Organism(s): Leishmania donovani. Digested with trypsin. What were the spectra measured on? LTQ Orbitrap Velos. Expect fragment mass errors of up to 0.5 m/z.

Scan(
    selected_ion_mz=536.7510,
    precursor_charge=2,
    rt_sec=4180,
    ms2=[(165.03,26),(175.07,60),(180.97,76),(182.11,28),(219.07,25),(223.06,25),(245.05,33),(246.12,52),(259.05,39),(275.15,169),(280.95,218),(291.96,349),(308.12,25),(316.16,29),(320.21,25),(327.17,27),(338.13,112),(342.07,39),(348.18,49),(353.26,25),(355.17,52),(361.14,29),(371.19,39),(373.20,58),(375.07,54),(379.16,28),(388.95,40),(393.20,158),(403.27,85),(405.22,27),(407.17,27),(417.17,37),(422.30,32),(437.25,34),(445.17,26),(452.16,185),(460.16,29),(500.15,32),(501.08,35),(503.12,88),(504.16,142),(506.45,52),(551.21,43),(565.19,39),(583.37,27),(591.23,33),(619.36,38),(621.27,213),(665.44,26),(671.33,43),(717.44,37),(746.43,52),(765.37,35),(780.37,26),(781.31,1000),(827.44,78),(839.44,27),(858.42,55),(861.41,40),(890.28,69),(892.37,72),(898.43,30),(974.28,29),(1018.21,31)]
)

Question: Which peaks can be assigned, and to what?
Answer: 175.07: y1 +R | 246.12: y2 +A | 393.20: y3 +F | 621.27: y5 +VE | 781.31: y6 +C[Carbamidomethyl] | 291.96: b2 +YQ | 452.16: b3 +C[Carbamidomethyl] | 551.21: b4 +V | 827.44: b6 +EF | 898.43: b7 +A | 504.16: y4-H2O | 892.37: y7-NH3 | 275.15: b2-NH3

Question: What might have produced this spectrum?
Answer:
1) YQC[Carbamidomethyl]VEFAR, probability 99%